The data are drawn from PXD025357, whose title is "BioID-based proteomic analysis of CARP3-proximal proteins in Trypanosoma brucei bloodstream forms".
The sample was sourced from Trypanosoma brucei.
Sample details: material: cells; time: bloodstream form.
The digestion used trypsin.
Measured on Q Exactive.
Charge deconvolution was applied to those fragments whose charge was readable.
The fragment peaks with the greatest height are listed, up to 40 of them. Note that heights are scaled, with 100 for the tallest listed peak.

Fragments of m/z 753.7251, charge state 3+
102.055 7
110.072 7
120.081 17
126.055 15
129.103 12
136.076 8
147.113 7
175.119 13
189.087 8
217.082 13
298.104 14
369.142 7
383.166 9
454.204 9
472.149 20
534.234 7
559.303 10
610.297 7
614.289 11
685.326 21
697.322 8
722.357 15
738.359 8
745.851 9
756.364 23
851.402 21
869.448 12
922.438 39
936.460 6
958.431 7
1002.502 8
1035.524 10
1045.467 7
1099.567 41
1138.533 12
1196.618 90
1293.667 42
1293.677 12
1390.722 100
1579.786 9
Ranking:
#1 SGGGAAAAAAALPPPPPISEEK(cam)DK | 0.30
Measured neutral mass: 2258.153 Da
Peak labels:
102.055 7 imm(E)
110.072 7 unknown
120.081 17 unknown
126.055 15 unknown
129.103 12 y1-H2O
136.076 8 unknown
147.113 7 y1
175.119 13 unknown
189.087 8 internal SE-CO
217.082 13 internal SE
298.104 14 unknown
369.142 7 unknown
383.166 9 b6-H2O
454.204 9 b7-H2O
472.149 20 unknown
534.234 7 unknown
559.303 10 unknown
610.297 7 unknown
614.289 11 b9
685.326 21 b10
697.322 8 unknown
722.357 15 unknown
738.359 8 b11-H2O
745.851 9 unknown
756.364 23 b11
851.402 21 unknown
869.448 12 b12
922.438 39 unknown
936.460 6 unknown
958.431 7 unknown
1002.502 8 y8
1035.524 10 unknown
1045.467 7 unknown
1099.567 41 y9
1138.533 12 unknown
1196.618 90 y10
1293.667 42 y11
1293.677 12 unknown
1390.722 100 y12
1579.786 9 unknown